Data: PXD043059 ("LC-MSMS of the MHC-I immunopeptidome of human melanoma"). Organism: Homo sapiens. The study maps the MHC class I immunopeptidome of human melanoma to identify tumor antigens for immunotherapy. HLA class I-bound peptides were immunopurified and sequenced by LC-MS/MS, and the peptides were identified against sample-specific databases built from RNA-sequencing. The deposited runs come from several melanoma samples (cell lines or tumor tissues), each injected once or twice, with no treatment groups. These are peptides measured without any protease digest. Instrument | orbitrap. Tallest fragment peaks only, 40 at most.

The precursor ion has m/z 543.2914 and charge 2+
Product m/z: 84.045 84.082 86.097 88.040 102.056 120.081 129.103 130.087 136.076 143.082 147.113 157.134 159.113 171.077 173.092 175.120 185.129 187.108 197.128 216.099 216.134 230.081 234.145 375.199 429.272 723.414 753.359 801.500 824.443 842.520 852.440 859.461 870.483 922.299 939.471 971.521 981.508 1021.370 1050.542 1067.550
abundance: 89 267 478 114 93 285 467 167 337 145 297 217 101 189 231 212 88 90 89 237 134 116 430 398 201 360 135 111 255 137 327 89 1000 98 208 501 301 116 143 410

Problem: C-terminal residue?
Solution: Residue: lysine (K).

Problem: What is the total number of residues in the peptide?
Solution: It has 9 residues.

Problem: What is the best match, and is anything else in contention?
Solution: NTFSRFVSK
Confidence: confident

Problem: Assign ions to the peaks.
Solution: 84.08 = Imm-K-NH3, 120.08 = Imm-F, 129.10 = y1-H2O, 130.09 = y1-NH3, 147.11 = y1, 159.11 = int. VS-CO, 187.11 = int. VS, 216.10 = b2, 216.13 = y2-H2O, 234.15 = y2, 723.41 = y6, 753.36 = b6, 824.44 = a7, 852.44 = b7, 870.48 = y7, 939.47 = b8, 971.52 = y8

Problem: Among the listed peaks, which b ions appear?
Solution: b2, b6, b7 and b8.

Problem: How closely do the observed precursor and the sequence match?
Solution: The error is +1.6 ppm, given a calculated m/z of 543.2905.